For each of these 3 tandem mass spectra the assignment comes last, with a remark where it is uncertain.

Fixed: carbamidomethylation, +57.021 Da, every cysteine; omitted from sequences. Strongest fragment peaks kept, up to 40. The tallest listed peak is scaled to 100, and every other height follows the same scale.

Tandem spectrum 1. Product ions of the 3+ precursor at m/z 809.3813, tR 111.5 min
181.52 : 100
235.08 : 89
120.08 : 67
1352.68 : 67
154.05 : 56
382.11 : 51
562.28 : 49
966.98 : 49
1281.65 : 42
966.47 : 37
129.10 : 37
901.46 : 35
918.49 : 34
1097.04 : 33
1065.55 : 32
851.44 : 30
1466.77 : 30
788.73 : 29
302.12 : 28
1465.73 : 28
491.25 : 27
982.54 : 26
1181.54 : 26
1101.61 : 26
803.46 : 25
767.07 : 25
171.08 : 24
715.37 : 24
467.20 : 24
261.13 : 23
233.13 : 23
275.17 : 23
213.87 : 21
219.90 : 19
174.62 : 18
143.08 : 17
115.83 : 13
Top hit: SM[+15.9949]M[+15.9949]IMTSFIADTFDKIASEAGK (98%)
Molecular formula: C104H168N24O36S3
Precursor mass error: +0.2 ppm
Peak assignments:
ion	m/z
b2	235.08
imm. F	120.08
y13	1352.68
b3	382.11
y6	562.28
y12	1281.65
y18(2+)	966.47
y1-18	129.10
y9-17	901.46
y9	918.49
y10	1065.55
y14	1465.73
y5	491.25
y8	803.46
b2-64	171.08
int. MTSF	467.20
int. M[+15.9949]I	261.13
int. M[+15.9949]I-28	233.13
y3	275.17

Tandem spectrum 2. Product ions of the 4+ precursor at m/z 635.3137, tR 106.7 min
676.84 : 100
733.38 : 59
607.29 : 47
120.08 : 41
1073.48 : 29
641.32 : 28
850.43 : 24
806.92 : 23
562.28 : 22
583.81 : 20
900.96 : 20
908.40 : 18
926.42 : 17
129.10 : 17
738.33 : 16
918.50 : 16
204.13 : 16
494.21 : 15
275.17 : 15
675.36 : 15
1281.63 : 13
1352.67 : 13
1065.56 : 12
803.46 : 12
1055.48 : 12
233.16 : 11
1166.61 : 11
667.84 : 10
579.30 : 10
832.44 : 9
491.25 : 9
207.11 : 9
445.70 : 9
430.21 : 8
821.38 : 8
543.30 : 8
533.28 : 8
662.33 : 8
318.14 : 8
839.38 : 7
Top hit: KSM[+15.9949]MIMTSFIADTFDKIASEAGK (60%); else KSMM[+15.9949]IMTSFIADTFDKIASEAGK (40%)
These differ only in where the modification sits.
Peak assignments under the best match:
ion	m/z
y13(2+)	676.84
y14(2+)	733.38
b5	607.29
imm. F	120.08
b9	1073.48
y12(2+)	641.32
y16(2+)	850.43
y15(2+)	806.92
y6	562.28
y11(2+)	583.81
y17(2+)	900.96
b8-18	908.40
b8	926.42
y1-18	129.10
b6	738.33
y9	918.50
y2	204.13
b4	494.21
y3	275.17
y7	675.36
y12	1281.63
y13	1352.67
y10	1065.56
y8	803.46
b9-18	1055.48
y11	1166.61
y13-18(2+)	667.84
a5	579.30
y5	491.25
b4-64	430.21
b7-18	821.38
b5-64	543.30
y10(2+)	533.28
b7	839.38

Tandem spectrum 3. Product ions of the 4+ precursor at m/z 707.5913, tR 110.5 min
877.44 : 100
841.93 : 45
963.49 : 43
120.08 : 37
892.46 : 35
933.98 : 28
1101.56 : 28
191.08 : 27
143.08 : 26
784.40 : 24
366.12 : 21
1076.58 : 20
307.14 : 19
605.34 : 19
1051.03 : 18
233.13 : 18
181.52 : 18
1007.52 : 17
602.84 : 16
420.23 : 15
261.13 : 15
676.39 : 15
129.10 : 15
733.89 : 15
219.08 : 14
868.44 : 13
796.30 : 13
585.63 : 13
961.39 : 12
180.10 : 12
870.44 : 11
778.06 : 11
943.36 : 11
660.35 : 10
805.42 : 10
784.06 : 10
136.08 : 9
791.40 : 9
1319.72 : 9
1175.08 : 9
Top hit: SMM[+15.9949]IM[+15.9949]TSFIADTFDKIASEAGKLCK (95%)
Molecular formula: C121H199N29O40S4
Precursor mass error: +1.7 ppm
Peak assignments:
ion	m/z
y16(2+)	877.44
y15(2+)	841.93
y9	963.49
imm. F	120.08
y8	892.46
y17(2+)	933.98
y20(2+)	1101.56
a2	191.08
y14(2+)	784.40
b3	366.12
y10	1076.58
y2	307.14
y5	605.34
y19(2+)	1051.03
int. M[+15.9949]I-28	233.13
y18(2+)	1007.52
y11(2+)	602.84
y3	420.23
int. M[+15.9949]I	261.13
y6	676.39
y1-18	129.10
y13(2+)	733.89
b2	219.08
y16-18(2+)	868.44
b7-18	796.30
b8	961.39
y23(3+)	870.44
b8-18	943.36
y12(2+)	660.35
y7	805.42
y12	1319.72
y21(2+)	1175.08

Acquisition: Sample origin: Toxoplasma gondii ME49. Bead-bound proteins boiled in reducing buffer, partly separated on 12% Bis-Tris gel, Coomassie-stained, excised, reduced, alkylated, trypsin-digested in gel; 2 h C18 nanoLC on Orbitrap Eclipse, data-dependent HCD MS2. Experimental condition: strain: ME49; extract: in-gel tryptic digest. Digest: trypsin. MS used: Orbitrap Eclipse.